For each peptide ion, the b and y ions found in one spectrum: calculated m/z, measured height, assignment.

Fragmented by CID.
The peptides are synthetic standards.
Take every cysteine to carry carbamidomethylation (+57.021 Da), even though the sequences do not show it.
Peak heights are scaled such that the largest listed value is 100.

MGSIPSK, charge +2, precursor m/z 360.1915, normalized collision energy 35
{147.113, 2}(y1)  {189.069, 19}(b2)
{222.644, 1}(y4++)  {234.145, 2}(y2)
{266.160, 1}(y5++)  {276.101, 6}(b3)
{294.671, 1}(y6++)  {331.198, 31}(y3)
{389.185, 5}(b4)  {444.282, 6}(y4)
{486.238, 1}(b5)  {531.314, 35}(y5)
{573.270, 1}(b6)  {588.335, 100}(y6)

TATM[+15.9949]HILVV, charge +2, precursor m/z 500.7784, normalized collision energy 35
{173.092, 2}(b2)  {217.155, 14}(y2)
{274.140, 1}(b3)  {330.239, 1}(y3)
{336.163, 1}(b6++)  {364.212, 1}(y6++)
{392.705, 8}(b7++)  {414.736, 4}(y7++)
{421.175, 1}(b4)  {442.239, 100}(b8++)
{443.323, 2}(y4)  {558.234, 1}(b5)
{580.382, 1}(y5)  {671.318, 4}(b6)
{727.417, 1}(y6)  {784.402, 31}(b7)
{828.465, 5}(y7)  {883.471, 17}(b8)
{899.502, 1}(y8)

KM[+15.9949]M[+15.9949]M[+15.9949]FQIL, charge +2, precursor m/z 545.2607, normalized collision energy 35
{245.186, 8}(y2)  {276.138, 1}(b2)
{359.142, 1}(b5++)  {373.245, 1}(y3)
{423.171, 9}(b6++)  {423.173, 9}(b3)
{479.713, 100}(b7++)  {520.313, 2}(y4)
{570.208, 2}(b4)  {667.348, 1}(y5)
{717.277, 3}(b5)  {814.384, 1}(y6)
{845.335, 21}(b6)  {958.419, 3}(b7)
{961.419, 1}(y7)

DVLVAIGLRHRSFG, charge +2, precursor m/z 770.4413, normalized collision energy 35
{215.103, 1}(b2)  {223.108, 1}(y2)
{310.140, 2}(y3)  {328.187, 8}(b3)
{427.255, 7}(b4)  {465.257, 1}(y8++)
{466.241, 4}(y4)  {469.295, 11}(b9++)
{498.292, 5}(b5)  {557.317, 4}(y10++)
{603.300, 16}(y5)  {606.852, 3}(y11++)
{611.376, 3}(b6)  {615.875, 6}(b11++)
{659.391, 5}(b12++)  {663.394, 8}(y12++)
{668.398, 9}(b7)  {712.928, 100}(y13++)
{732.925, 31}(b13++)  {759.401, 5}(y6)
{781.482, 2}(b8)  {872.485, 2}(y7)
{929.506, 3}(y8)  {937.583, 9}(b9)
{1042.590, 3}(y9)  {1074.642, 3}(b10)
{1113.628, 2}(y10)  {1212.696, 1}(y11)
{1230.743, 1}(b11)  {1317.775, 1}(b12)
{1325.780, 1}(y12)

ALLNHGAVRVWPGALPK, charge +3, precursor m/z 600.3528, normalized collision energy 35
{179.128, 1}(y3++)  {185.128, 5}(b2)
{244.166, 20}(y2)  {275.161, 1}(b5++)
{291.684, 1}(y6++)  {298.213, 4}(b3)
{339.190, 2}(b7++)  {357.250, 3}(y3)
{388.724, 11}(b8++)  {412.255, 2}(b4)
{428.287, 1}(y4)  {434.258, 1}(y8++)
{466.775, 7}(b9++)  {485.308, 2}(y5)
{512.309, 4}(y9++)  {516.309, 6}(b10++)
{549.314, 10}(b5)  {561.843, 6}(y10++)
{582.361, 23}(y6)  {597.361, 1}(y11++)
{606.336, 1}(b6)  {609.349, 7}(b11++)
{625.872, 50}(y12++)  {657.875, 2}(b12++)
{677.373, 5}(b7)  {686.386, 13}(b13++)
{694.401, 49}(y13++)  {721.904, 33}(b14++)
{751.423, 81}(y14++)  {768.440, 3}(y7)
{776.441, 3}(b8)  {778.446, 92}(b15++)
{807.965, 100}(y15++)  {826.973, 2}(b16++)
{864.507, 2}(y16++)  {867.509, 6}(y8)
{932.542, 1}(b9)  {1023.610, 1}(y9)
{1031.611, 2}(b10)  {1122.678, 1}(y10)
{1193.715, 1}(y11)  {1217.690, 4}(b11)
{1250.737, 1}(y12)  {1371.764, 2}(b13)
{1387.796, 1}(y13)  {1442.802, 1}(b14)
{1555.886, 1}(b15)

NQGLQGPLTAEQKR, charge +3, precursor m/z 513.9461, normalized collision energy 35
{175.119, 1}(y1)  {216.140, 1}(y3++)
{243.109, 16}(b2)  {300.130, 4}(b3)
{303.214, 1}(y2)  {316.180, 1}(y5++)
{366.704, 1}(y6++)  {413.214, 4}(b4)
{423.246, 1}(y7++)  {431.272, 1}(y3)
{471.772, 2}(y8++)  {500.283, 35}(y9++)
{541.273, 2}(b5)  {560.315, 1}(y4)
{564.312, 29}(y10++)  {598.294, 3}(b6)
{620.854, 14}(y11++)  {631.352, 1}(y5)
{649.365, 100}(y12++)  {713.394, 2}(y13++)
{732.400, 1}(y6)  {808.431, 1}(b8)
{845.484, 1}(y7)  {909.479, 1}(b9)
{942.537, 1}(y8)  {999.558, 1}(y9)
{1109.559, 1}(b11)  {1237.617, 1}(b12)

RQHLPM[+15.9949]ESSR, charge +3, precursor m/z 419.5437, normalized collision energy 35
{131.579, 1}(y2++)  {143.087, 1}(b2++)
{175.095, 1}(y3++)  {175.119, 1}(y1)
{211.617, 3}(b3++)  {262.151, 1}(y2)
{268.159, 9}(b4++)  {285.167, 3}(b2)
{313.134, 1}(y5++)  {316.685, 3}(b5++)
{349.183, 2}(y3)  {361.661, 100}(y6++)
{390.203, 6}(b6++)  {422.226, 10}(b3)
{454.724, 2}(b7++)  {478.226, 8}(y4)
{486.732, 1}(y8++)  {498.240, 1}(b8++)
{535.310, 41}(b4)  {550.761, 1}(y9++)
{625.261, 5}(y5)  {632.363, 1}(b5)
{722.314, 17}(y6)  {779.398, 1}(b6)
{835.398, 1}(y7)  {908.441, 1}(b7)
{972.457, 1}(y8)

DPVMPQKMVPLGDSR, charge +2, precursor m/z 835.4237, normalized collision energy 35
{262.151, 4}(y2)  {312.155, 1}(b3)
{372.206, 1}(y7++)  {398.705, 1}(b7++)
{434.199, 1}(y4)  {437.726, 1}(y8++)
{443.196, 2}(b4)  {464.225, 1}(b8++)
{501.774, 1}(y9++)  {540.249, 1}(b5)
{547.283, 1}(y5)  {562.286, 1}(b10++)
{565.803, 1}(y10++)  {614.329, 14}(y11++)
{644.336, 9}(y6)  {647.338, 2}(b12++)
{668.307, 1}(b6)  {679.850, 8}(y12++)
{729.384, 6}(y13++)  {743.405, 6}(y7)
{748.368, 3}(b14++)  {777.910, 100}(y14++)
{796.402, 3}(b7)  {874.445, 7}(y8)
{927.443, 1}(b8)  {1002.540, 4}(y9)
{1026.511, 4}(b9)  {1130.599, 1}(y10)
{1227.651, 22}(y11)  {1236.648, 1}(b11)
{1293.669, 3}(b12)  {1358.692, 2}(y12)
{1408.696, 5}(b13)  {1495.728, 2}(b14)

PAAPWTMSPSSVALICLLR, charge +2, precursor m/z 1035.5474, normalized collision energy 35
{337.187, 5}(b4)  {401.287, 6}(y3)
{523.266, 6}(b5)  {561.318, 27}(y4)
{624.314, 9}(b6)  {658.374, 5}(y12++)
{674.402, 23}(y5)  {755.354, 24}(b7)
{774.418, 5}(y14++)  {787.486, 16}(y6)
{842.387, 21}(b8)  {858.523, 22}(y7)
{939.439, 9}(b9)  {957.591, 28}(y8)
{987.021, 5}(y18++)  {1044.623, 10}(y9)
{1131.655, 9}(y10)  {1212.572, 7}(b12)
{1228.708, 100}(y11)  {1283.609, 10}(b13)
{1315.740, 75}(y12)  {1396.693, 10}(b14)
{1446.781, 36}(y13)  {1509.777, 3}(b15)
{1547.828, 26}(y14)  {1733.908, 3}(y15)
{1782.892, 11}(b17)  {1830.960, 6}(y16)
{1895.976, 2}(b18)

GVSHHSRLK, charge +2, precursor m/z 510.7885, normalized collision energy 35
{147.113, 1}(y1)  {157.097, 1}(b2)
{191.098, 1}(b4++)  {244.129, 2}(b3)
{252.169, 1}(y4++)  {260.197, 1}(y2)
{303.143, 1}(b6++)  {320.698, 1}(y5++)
{381.188, 8}(b4)  {381.194, 8}(b7++)
{389.228, 6}(y6++)  {416.298, 1}(y3)
{432.744, 14}(y7++)  {437.736, 8}(b8++)
{482.278, 6}(y8++)  {503.330, 100}(y4)
{518.247, 2}(b5)  {605.279, 2}(b6)
{640.389, 10}(y5)  {761.380, 1}(b7)
{777.448, 3}(y6)  {864.480, 2}(y7)
{874.464, 3}(b8)

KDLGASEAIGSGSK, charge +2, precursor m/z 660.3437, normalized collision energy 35
{234.145, 4}(y2)  {244.129, 15}(b2)
{291.166, 10}(y3)  {310.174, 2}(y7++)
{351.177, 2}(b7++)  {357.213, 23}(b3)
{378.198, 8}(y4)  {414.235, 6}(b4)
{435.220, 64}(y5)  {485.272, 24}(b5)
{515.264, 1}(b11++)  {543.775, 2}(b12++)
{548.304, 25}(y6)  {572.304, 9}(b6)
{587.291, 1}(b13++)  {596.296, 2}(y13++)
{619.341, 36}(y7)  {701.346, 13}(b7)
{748.384, 25}(y8)  {772.384, 15}(b8)
{835.416, 79}(y9)  {885.468, 43}(b9)
{906.453, 31}(y10)  {942.489, 7}(b10)
{963.474, 98}(y11)  {1029.521, 12}(b11)
{1076.558, 69}(y12)  {1086.543, 5}(b12)
{1173.575, 19}(b13)  {1191.585, 100}(y13)

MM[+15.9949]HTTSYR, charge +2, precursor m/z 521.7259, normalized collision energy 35
{175.119, 2}(y1)  {259.099, 1}(b4++)
{279.083, 16}(b2)  {309.622, 1}(b5++)
{314.158, 1}(y5++)  {338.182, 5}(y2)
{353.138, 1}(b6++)  {382.688, 66}(y6++)
{416.142, 8}(b3)  {425.214, 13}(y3)
{456.206, 19}(y7++)  {517.190, 1}(b4)
{526.262, 4}(y4)  {618.237, 4}(b5)
{627.310, 32}(y5)  {705.269, 2}(b6)
{764.369, 100}(y6)  {868.333, 1}(b7)
{911.404, 3}(y7)

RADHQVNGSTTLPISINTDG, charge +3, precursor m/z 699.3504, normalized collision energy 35
{228.146, 1}(b2)  {292.114, 4}(y3)
{304.649, 2}(b5++)  {343.172, 1}(b3)
{354.183, 1}(b6++)  {406.157, 9}(y4)
{411.204, 3}(b7++)  {439.715, 3}(b8++)
{480.231, 2}(b4)  {483.231, 4}(b9++)
{519.241, 4}(y5)  {533.755, 5}(b10++)
{584.279, 18}(b11++)  {606.273, 15}(y6)
{608.290, 3}(b5)  {640.821, 100}(b12++)
{707.358, 1}(b6)  {719.357, 1}(y7)
{745.889, 59}(b14++)  {789.405, 8}(b15++)
{816.410, 78}(y8)  {821.401, 1}(b7)
{877.439, 2}(y17++)  {878.423, 1}(b8)
{902.969, 25}(b17++)  {929.494, 5}(y9)
{953.492, 19}(b18++)  {965.455, 3}(b9)
{970.471, 1}(y19++)  {1011.006, 2}(b19++)
{1030.542, 1}(y10)  {1066.502, 1}(b10)
{1131.589, 5}(y11)  {1167.550, 5}(b11)
{1218.621, 6}(y12)  {1275.643, 1}(y13)
{1280.634, 2}(b12)  {1389.686, 1}(y14)